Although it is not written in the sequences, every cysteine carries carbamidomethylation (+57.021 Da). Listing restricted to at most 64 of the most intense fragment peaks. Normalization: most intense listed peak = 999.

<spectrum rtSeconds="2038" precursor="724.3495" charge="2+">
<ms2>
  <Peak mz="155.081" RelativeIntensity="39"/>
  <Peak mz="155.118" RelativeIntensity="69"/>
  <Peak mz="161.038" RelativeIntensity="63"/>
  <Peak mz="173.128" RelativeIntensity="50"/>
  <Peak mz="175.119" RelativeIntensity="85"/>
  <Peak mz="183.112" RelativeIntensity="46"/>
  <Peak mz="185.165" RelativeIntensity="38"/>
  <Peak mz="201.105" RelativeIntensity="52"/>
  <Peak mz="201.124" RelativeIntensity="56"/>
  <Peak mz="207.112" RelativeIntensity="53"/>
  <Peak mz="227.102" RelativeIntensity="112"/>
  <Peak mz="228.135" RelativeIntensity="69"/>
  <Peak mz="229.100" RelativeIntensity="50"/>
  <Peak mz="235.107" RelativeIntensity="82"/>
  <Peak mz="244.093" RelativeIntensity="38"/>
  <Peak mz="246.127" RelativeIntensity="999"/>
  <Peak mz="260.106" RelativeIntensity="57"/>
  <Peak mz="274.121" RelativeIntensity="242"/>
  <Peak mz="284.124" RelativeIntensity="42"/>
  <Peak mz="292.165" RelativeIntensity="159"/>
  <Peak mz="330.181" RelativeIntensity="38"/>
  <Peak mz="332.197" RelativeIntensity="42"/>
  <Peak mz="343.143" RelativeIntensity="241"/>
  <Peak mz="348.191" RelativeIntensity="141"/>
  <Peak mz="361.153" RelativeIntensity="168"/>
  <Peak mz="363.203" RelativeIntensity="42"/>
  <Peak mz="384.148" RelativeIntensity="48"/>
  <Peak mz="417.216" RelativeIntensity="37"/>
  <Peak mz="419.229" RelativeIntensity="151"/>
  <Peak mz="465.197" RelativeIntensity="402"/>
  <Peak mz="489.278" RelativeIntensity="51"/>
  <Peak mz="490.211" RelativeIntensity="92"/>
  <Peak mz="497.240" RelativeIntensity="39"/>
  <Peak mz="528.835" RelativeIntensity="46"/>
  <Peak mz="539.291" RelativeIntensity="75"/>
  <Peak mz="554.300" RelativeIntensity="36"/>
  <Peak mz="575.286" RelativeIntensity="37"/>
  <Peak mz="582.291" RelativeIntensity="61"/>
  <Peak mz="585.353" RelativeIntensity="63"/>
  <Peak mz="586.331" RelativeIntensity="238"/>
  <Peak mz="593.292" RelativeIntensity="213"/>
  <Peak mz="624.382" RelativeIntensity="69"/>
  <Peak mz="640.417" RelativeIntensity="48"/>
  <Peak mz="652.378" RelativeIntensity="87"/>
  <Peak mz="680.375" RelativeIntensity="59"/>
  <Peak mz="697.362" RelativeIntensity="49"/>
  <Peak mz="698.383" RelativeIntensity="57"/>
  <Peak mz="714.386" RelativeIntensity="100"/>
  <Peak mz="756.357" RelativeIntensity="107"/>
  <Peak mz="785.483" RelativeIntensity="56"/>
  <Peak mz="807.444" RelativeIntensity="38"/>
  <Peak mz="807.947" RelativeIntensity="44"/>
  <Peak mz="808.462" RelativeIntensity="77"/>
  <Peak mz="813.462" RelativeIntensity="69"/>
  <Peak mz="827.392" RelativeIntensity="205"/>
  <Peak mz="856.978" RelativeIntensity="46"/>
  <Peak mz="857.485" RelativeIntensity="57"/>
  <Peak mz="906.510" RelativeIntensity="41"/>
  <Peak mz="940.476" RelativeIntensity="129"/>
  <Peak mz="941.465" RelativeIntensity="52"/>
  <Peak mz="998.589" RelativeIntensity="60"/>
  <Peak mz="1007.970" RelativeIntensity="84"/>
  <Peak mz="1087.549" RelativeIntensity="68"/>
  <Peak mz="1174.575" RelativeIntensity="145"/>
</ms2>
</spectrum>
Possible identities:
1) CISFIAYKPEGY (0.99)
PTMs: only the fixed ones
Chemical formula: C68H98N14O19S
Calculated mass: 1446.6853 Da
Precursor error: -0.6 ppm
Backbone bonds with an ion: 7 of 11
Neutral mass: 1446.684 Da
Order taken from the database: C1-I2, P9-Y12
Identified fragments:
internal-IS-CO 173.13
internal-IS-H2O 183.11
internal-IS 201.12
internal-SF-CO 207.11
internal-PE 227.10
internal-SF 235.11
a2 246.13
b2 274.12
internal-PEG 284.12
internal-YK 292.17
internal-ISF-H2O 330.18
internal-FIA 332.20
b3-H2O 343.14
internal-ISF 348.19
b3 361.15
internal-AYK 363.20
internal-SFIA 419.23
y4 465.20
b4-H2O 490.21
y5-H2O 575.29
y5 593.29
y6 756.36
y7 827.39
y8 940.48
y9 1087.55
y10 1174.58

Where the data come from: Sample origin: Nicotiana benthamiana. Conditions of this sample: material: leaf; treatment: vehicle (DMSO). The proteins were cleaved with trypsin. Setup: Q Exactive, HCD.